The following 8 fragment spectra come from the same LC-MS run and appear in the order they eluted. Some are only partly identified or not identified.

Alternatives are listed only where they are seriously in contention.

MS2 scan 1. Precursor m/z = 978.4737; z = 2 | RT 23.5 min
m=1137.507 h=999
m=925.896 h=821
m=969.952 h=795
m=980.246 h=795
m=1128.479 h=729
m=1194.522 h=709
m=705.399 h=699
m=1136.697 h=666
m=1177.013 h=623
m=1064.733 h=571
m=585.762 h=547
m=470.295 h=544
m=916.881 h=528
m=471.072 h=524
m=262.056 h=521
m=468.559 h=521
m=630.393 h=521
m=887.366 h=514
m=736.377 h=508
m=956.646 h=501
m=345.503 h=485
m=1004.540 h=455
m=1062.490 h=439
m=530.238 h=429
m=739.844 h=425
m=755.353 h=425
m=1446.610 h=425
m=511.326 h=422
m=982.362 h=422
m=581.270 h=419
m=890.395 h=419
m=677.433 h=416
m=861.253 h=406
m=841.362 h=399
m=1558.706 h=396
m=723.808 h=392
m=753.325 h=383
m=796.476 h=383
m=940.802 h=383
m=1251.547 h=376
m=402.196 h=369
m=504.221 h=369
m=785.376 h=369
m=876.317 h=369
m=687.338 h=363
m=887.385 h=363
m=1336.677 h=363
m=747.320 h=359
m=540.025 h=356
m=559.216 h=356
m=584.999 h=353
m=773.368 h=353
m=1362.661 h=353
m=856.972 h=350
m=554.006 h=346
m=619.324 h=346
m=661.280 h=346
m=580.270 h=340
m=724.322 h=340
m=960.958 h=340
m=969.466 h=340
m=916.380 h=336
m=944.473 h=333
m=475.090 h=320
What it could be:
* VLGQLH(cam)GGPSSC(cam)SATGTNR (confidence 35%)
* something unlisted (confidence 65%)
Peak labels:
511.326: b5
619.324: y6
705.399: b6
755.353: b15 2+
969.466: precursor-H2O 2+
969.952: precursor-NH3 2+
1137.507: y11
1194.522: y12
1251.547: y13
1558.706: y15

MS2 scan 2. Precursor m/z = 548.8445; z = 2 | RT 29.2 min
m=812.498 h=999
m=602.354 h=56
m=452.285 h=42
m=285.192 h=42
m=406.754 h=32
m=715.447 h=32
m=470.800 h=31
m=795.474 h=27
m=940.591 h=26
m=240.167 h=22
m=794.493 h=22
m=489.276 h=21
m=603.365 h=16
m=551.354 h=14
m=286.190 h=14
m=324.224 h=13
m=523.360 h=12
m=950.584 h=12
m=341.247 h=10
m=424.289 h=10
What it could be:
* VGKPKVNLNK (confidence 40%)
* VGKKPVNLNK (confidence 25%)
* something unlisted (confidence 35%)
Peak labels (first sequence):
285.192: b3
406.754: y7 2+
470.800: y8 2+
715.447: y6
795.474: y7-NH3
812.498: y7
940.591: y8
950.584: b9

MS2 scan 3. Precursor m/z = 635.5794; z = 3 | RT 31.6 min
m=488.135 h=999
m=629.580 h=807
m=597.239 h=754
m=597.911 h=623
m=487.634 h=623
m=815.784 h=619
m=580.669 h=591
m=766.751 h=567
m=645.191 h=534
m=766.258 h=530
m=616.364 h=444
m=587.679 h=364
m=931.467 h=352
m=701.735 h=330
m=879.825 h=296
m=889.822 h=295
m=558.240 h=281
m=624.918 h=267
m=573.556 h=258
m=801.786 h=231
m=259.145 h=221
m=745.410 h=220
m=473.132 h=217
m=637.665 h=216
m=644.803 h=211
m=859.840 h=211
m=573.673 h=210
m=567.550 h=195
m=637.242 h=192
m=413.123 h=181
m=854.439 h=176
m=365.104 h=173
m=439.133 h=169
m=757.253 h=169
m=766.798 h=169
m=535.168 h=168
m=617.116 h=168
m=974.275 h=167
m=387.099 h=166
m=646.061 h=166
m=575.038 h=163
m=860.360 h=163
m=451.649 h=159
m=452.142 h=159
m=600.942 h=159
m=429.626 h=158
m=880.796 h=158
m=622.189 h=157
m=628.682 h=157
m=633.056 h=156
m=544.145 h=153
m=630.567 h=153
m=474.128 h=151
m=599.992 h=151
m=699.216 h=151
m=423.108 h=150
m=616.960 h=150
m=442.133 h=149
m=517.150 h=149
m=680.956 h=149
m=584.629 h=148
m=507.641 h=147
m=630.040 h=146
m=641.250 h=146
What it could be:
* DASQC(cam)QMDGEEIEVQK plus a calcium ion in place of two protons (+37.947 Da), site not determined (confidence 40%)
* something unlisted (confidence 60%)
Peak labels:
597.239: y15 3+
616.364: y5
629.580: precursor-H2O 3+
745.410: y6
859.840: y14 2+
931.467: y8
974.275: b8

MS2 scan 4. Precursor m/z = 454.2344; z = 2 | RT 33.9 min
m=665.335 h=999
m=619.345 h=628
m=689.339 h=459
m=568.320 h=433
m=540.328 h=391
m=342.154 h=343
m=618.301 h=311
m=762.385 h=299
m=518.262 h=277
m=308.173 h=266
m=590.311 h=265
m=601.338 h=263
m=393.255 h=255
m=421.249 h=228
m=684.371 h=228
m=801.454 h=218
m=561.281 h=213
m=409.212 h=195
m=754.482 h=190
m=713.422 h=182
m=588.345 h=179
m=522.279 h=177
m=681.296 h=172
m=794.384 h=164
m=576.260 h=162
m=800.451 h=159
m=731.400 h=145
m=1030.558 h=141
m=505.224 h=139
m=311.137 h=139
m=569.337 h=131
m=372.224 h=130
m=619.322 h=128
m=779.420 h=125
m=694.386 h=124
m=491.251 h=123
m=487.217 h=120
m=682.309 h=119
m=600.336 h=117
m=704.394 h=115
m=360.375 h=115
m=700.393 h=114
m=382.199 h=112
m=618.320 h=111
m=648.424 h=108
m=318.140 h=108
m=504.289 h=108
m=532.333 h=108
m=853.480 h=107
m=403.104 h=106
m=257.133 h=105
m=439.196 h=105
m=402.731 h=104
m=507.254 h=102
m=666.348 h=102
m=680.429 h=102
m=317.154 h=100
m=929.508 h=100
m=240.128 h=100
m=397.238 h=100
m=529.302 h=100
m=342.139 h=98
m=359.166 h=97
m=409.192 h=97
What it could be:
* IIGHFYAS (confidence 75%)
* something unlisted (confidence 25%)
Peak labels:
421.249: b4
487.217: y4
540.328: a5
568.320: b5
681.296: y6
731.400: b6
794.384: y7

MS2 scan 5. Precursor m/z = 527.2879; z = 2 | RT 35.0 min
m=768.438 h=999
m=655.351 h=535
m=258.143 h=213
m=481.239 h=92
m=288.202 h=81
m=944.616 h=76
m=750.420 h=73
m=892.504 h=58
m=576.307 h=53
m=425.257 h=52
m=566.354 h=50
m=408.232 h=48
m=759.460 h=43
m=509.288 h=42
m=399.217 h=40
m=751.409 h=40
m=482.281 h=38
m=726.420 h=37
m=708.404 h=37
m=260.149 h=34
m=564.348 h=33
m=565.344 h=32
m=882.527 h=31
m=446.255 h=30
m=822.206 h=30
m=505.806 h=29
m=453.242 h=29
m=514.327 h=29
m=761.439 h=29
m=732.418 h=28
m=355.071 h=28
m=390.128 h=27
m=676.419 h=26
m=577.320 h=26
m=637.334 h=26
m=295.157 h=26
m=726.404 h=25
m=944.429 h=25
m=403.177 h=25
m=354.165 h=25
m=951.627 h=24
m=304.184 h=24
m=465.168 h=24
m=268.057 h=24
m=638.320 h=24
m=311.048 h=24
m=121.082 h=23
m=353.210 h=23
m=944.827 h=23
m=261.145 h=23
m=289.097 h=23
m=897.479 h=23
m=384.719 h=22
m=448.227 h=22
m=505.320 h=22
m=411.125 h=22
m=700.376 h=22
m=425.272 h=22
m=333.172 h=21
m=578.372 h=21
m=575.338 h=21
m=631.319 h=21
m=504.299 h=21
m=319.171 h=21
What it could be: no peptide assigned

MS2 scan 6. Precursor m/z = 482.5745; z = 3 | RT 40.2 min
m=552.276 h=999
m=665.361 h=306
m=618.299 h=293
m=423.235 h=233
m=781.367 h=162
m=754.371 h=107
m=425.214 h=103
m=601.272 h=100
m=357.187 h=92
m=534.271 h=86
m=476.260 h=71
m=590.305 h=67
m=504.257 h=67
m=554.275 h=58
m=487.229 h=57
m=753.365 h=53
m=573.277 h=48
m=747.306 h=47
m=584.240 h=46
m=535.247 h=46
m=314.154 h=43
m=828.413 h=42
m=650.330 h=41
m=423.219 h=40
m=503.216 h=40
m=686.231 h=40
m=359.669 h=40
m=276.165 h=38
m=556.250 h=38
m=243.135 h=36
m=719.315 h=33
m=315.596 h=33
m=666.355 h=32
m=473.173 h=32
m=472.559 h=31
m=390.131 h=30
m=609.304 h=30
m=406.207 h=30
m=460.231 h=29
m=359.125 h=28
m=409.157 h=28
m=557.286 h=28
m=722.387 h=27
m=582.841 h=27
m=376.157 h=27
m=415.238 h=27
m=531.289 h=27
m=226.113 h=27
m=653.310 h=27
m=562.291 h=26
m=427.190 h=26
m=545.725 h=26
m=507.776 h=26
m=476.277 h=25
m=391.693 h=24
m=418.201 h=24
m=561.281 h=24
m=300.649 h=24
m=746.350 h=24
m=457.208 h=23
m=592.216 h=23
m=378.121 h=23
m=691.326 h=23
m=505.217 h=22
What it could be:
* (cam)-KGNFNYIEFTR (confidence 65%)
* something unlisted (confidence 35%)
Peak labels:
243.135: IE internal
276.165: y2
300.649: b5-H2O 2+
357.187: b3
406.207: y3-NH3
423.235: y3
476.260: a4
487.229: b4-NH3
504.257: b4
534.271: y4-H2O
535.247: y4-NH3
552.276: y4
590.305: a5
601.272: b5-NH3
618.299: b5
665.361: y5
753.365: a6
781.367: b6
828.413: y6

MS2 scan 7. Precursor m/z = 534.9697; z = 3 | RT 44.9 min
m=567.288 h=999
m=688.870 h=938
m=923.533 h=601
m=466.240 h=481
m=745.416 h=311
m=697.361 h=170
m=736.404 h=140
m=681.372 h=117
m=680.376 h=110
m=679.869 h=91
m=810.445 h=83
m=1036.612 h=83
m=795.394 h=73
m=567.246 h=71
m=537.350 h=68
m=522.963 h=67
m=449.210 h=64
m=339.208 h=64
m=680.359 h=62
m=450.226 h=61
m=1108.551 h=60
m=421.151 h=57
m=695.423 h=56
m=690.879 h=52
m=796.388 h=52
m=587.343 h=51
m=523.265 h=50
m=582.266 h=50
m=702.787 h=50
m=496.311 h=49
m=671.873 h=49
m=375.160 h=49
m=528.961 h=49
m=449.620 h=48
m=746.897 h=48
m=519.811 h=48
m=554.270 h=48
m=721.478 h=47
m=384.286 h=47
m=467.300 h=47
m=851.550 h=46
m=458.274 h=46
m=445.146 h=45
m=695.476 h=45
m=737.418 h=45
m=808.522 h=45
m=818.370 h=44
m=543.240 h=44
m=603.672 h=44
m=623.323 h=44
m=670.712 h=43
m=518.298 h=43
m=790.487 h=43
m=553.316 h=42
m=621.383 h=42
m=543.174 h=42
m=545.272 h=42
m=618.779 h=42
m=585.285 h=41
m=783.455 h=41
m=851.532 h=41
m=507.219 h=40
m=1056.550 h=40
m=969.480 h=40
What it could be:
* ILLRPGASDLTGSFR (confidence 99%)
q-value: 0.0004
Peak labels:
449.210: y4-NH3
466.240: y4
528.961: precursor-H2O 3+
545.272: y11-H2O 2+
554.270: y11 2+
567.288: y5
623.323: y12-H2O 2+
679.869: y13-H2O 2+
680.359: y13-NH3 2+
680.376: y6
688.870: y13 2+
721.478: b7
736.404: y14-H2O 2+
745.416: y14 2+
790.487: b8-H2O
795.394: y7
923.533: b9
1036.612: b10

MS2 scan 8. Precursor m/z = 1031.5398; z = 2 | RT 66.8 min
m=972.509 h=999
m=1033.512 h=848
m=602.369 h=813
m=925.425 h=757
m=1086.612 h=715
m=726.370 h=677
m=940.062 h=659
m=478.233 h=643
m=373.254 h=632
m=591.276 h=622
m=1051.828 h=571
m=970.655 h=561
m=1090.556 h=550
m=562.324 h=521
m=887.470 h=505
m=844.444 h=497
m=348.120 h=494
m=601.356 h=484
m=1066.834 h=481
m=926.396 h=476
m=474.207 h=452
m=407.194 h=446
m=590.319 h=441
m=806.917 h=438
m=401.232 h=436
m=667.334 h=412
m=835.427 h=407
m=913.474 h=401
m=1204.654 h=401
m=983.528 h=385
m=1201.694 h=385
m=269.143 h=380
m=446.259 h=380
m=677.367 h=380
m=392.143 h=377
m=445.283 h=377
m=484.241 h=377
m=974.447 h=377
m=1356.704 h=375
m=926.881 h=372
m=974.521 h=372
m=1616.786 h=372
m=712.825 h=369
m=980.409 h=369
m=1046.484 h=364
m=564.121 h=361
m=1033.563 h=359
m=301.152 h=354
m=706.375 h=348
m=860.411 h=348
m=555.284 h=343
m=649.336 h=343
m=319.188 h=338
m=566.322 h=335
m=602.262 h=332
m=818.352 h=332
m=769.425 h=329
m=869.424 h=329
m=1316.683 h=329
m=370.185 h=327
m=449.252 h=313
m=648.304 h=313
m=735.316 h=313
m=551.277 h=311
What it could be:
* LYEAIC(cam)NLLQDQDLVVR (confidence 25%)
* something unlisted (confidence 75%)
Peak labels:
373.254: y3
562.324: a5
590.319: b5
601.356: y5
844.444: y7
972.509: y8
1090.556: b9

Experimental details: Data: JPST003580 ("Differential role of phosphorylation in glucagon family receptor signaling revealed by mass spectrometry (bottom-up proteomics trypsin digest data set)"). The origin of the sample is Homo sapiens. Recorded for this sample: strain: FreeStyle 293-F; material: cells; treatment: glucagon (1-29); dose: 1 µM; time: 10 min. Protein digestion was performed with trypsin.